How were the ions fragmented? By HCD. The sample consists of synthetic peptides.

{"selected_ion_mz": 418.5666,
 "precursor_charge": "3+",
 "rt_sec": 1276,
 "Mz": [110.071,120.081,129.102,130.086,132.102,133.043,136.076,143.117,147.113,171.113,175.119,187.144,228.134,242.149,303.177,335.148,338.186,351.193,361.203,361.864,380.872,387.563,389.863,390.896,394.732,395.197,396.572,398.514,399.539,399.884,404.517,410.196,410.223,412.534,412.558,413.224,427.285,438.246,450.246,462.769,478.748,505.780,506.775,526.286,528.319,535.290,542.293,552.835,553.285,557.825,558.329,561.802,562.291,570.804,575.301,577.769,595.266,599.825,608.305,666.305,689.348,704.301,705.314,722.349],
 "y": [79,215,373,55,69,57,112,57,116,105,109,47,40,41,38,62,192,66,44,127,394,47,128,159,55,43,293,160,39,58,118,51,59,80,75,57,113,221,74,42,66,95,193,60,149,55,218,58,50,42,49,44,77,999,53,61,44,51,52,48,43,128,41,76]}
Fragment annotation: 175.119 y1 +R | 394.732 y6++ | 438.246 y7++ +S | 506.775 y8++ +H | 338.186 y8+++ | 542.293 y9++ +A | 361.864 y9+++ | 570.804 y10++ +G | 380.872 y10+++ | 171.113 b2 +LG | 242.149 b3 +A | 561.802 y10-H2O++ | 562.291 y10-NH3++ | 143.117 a2 | 110.071 immonium H
Interpretation: LGAHSSRWAIR (prob. 0.99)
Mods: none
Calculated mass: 1252.6789 Da
Precursor error: -0.7 ppm
Cleavages seen: 6 of 10
Precursor neutral mass: 1252.678 Da
Order not shown by the fragments: S6-I10